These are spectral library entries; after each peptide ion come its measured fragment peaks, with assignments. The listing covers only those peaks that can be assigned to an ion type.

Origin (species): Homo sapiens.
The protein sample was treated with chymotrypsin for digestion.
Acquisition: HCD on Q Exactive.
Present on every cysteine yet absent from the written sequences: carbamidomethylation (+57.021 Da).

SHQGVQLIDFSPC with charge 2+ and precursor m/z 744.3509
(120.081 5) imm. F
(179.048 17) y1
(276.101 100) y2
(363.133 10) y3
(509.245 6) b5
(637.302 8) b6
(750.388 11) b7
(863.475 10) b8
(978.500 8) b9
(1125.559 5) b10
(1194.588 9) b11-H2O
(1212.604 13) b11
How sure: 0.99